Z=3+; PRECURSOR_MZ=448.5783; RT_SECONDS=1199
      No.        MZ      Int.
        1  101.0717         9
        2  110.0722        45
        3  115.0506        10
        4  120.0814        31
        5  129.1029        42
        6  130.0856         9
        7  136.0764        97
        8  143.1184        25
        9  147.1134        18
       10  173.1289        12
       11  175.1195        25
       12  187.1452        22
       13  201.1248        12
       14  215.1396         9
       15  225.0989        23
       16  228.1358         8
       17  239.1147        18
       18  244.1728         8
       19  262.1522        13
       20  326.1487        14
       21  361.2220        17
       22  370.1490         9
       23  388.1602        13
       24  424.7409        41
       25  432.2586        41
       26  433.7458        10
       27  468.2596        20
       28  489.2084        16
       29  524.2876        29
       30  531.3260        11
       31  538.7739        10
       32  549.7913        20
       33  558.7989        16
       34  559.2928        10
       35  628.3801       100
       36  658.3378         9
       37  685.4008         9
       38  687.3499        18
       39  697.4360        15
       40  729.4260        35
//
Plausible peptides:
#1 GGIYSHTPVSLGR, probability 0.99
Modifications: none; Chemical formula: C59H94N18O18; Calculated mass: 1342.6993 Da; Precursor error: +10.2 ppm; Share of listed intensity explained: 66%; Source protein: Tubulointerstitial nephritis antigen-like (TINAGL1, Q9GZM7); Position in protein: 378-390; Precursor neutral mass: 1342.713 Da; Order not shown by the fragments: Y4-S5, S10-G12
Assigned peaks:
y1 +R 175.1195
y4 +SLG 432.2586
y5 +V 531.3260
y6 +P 628.3801
y7 +T 729.4260
y8^2 +H 433.7458
y10^2 +YS 558.7989
b2 +GG 115.0506
b3 +I 228.1358
y8-18^2 424.7409
y9-18^2 468.2596
y10-18^2 549.7913
internal SL-28 173.1289
internal SL 201.1248
internal SH 225.0989
internal HT 239.1147
internal SHT 326.1487
internal YSH-18 370.1490
internal YSH 388.1602
internal YSHT 489.2084
H immonium 110.0722
Y immonium 136.0764

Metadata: Taxon: Homo sapiens. Conditions of this sample: material: kidney biopsy, formalin-fixed paraffin-embedded; clinical group: focal segmental glomerulosclerosis (children). Digestion was done with trypsin. Fragmentation: HCD; instrument: Q Exactive HF.